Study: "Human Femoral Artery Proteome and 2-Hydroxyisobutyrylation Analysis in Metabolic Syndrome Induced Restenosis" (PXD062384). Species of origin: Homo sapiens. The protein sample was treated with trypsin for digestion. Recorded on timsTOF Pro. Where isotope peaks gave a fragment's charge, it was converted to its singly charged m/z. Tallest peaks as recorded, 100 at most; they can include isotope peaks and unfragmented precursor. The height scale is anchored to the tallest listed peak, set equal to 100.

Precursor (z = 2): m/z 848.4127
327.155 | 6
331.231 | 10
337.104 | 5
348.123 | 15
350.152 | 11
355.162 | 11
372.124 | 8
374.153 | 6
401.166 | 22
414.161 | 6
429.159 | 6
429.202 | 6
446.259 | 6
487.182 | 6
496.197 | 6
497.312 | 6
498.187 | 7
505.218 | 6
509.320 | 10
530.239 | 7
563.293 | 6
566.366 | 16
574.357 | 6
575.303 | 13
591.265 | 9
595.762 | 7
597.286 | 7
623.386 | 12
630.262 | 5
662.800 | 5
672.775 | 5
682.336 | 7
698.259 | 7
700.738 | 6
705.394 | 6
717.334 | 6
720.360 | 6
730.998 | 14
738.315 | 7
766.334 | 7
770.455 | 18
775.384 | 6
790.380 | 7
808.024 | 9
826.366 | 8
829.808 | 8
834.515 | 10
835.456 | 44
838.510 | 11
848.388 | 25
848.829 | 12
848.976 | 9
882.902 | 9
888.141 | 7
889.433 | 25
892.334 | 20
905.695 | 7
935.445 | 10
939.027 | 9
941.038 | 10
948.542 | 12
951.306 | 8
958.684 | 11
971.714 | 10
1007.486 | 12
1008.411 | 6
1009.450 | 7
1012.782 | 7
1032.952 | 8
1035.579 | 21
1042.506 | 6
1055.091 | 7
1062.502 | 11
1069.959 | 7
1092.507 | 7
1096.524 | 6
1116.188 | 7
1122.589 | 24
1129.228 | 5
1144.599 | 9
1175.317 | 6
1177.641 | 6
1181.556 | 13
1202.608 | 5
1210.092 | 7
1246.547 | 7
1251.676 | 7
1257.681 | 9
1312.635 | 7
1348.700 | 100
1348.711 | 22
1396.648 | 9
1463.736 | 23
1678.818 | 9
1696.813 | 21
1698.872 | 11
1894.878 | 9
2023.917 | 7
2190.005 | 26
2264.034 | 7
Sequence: TMDPESSIFIEDAIK
Confidence: 99%
Other contenders: none close
Share of listed intensity explained: 27% | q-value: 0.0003 | From protein: Apolipoprotein L1 (APOL1, O14791) | Location: 59-73 | Taxon: Homo sapiens | Measured neutral mass: 1694.811 Da
Interpreted peaks: 331.23 = y(3), 446.26 = y(4), 575.30 = y(5), 835.46 = y(7), 948.54 = y(8), 1035.58 = y(9), 1122.59 = y(10), 1348.70 = y(12), 1463.74 = y(13), 348.12 = b(3), 401.17 = int PESS, 429.16 = int DPES